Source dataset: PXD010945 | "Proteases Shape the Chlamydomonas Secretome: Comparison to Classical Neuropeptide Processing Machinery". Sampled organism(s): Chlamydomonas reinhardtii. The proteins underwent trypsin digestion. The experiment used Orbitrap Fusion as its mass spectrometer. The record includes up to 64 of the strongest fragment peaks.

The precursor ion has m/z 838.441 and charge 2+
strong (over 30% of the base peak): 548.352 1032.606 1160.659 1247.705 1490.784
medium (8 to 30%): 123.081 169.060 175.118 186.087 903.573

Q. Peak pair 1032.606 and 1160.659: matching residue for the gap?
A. The distance between the peaks is 128.053, which fits the residue mass of glutamine (Q), 128.059.

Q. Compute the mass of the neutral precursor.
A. Mass (neutral) 1674.867 Da, computed as (m/z − 1.00728) × 2.

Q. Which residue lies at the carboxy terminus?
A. Residue: arginine (R).

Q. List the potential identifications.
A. GQGDASQEELLFLLR (confidence 0.90)

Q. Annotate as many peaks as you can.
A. 1247.705: y10, 1032.606: y8, 1490.784: y13, 1160.659: y9, 548.352: y4, 175.118: y1, 186.087: b2, 903.573: y7, 169.060: b2-NH3